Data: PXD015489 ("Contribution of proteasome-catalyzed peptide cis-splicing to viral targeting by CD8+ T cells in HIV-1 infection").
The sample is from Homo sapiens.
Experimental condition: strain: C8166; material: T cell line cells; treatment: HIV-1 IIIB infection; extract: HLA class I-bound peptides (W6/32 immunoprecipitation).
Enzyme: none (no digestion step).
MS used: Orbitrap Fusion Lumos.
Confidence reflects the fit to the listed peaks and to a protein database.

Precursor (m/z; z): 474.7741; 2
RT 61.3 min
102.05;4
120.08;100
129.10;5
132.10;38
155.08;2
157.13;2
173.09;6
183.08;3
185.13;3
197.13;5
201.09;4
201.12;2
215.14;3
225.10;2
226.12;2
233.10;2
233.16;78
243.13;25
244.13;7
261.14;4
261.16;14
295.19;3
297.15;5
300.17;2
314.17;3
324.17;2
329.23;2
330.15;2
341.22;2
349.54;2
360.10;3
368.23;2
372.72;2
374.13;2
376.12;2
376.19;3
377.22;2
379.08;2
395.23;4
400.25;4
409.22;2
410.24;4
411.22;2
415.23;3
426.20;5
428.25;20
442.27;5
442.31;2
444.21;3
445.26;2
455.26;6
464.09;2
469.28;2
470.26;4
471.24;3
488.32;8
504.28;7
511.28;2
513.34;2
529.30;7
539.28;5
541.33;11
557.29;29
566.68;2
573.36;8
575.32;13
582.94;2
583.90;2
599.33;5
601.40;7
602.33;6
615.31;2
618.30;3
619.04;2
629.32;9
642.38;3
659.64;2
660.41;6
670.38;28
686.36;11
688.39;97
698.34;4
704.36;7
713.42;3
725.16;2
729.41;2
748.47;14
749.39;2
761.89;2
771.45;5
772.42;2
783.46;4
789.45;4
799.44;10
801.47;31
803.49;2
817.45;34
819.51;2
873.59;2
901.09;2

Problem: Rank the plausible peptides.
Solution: FLDKALEL [99%]

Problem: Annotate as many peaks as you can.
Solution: 120.08 [imm F], 688.39 [y6], 233.16 [a2], 132.10 [y1], 817.45 [b7], 801.47 [y7], 670.38 [y6-H2O], 243.13 [y2-H2O], 428.25 [int LDKA], 261.16 [b2], 575.32 [b5], 799.44 [b7-H2O], 573.36 [y5], 504.28 [b4], 244.13 [b4-NH3++], 442.27 [int KALE], 783.46 [y7-H2O], 261.14 [y2], 102.05 [imm E], 789.45 [a7], 185.13 [int AL], 376.19 [b3], 314.17 [int ALE], 157.13 [int AL-CO], 445.26 [y4], 409.22 [b7++]